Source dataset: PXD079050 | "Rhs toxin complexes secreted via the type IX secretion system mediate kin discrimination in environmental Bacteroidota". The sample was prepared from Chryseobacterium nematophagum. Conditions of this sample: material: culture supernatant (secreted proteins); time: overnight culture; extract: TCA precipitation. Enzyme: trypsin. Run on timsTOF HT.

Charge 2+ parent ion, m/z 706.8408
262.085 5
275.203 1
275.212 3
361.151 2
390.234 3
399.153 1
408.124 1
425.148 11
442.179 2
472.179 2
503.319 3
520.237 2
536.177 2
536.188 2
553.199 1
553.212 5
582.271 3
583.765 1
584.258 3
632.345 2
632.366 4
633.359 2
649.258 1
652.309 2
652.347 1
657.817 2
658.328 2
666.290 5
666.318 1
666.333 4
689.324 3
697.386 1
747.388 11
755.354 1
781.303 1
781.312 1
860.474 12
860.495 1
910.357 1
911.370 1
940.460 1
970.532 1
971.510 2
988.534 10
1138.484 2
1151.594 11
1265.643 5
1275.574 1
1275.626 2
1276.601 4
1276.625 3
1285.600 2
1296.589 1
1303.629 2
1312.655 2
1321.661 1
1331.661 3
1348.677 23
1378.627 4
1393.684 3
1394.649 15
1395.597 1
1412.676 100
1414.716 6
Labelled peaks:
262.085  b2
275.212  y2
361.151  b3-CH4SO
390.234  y3
408.124  b3-NH3
425.148  b3
503.319  y4
520.237  int. YQLD
536.177  b4-NH3
553.212  b4
632.366  y5
649.258  b5-NH3
666.290  b5
747.388  y6
781.312  b6
860.474  y7
910.357  b7
970.532  y8-H2O
971.510  y8-NH3
988.534  y8
1138.484  b9
1151.594  y9
1265.643  y10
1412.676  p
What it could be:
1. M(+15.99)NYQLDEIDKK	99%
Elemental formula: C60H97N15O22S; Error: +1.2 ppm; Explained intensity: 64%; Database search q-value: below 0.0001; Protein: AsnC family transcriptional regulator (D1631_15395, A0A3M7TJD9); Position in protein: 1-11; Organism: Chryseobacterium nematophagum; Neutral mass: 1411.667 Da; Order not shown by the fragments: none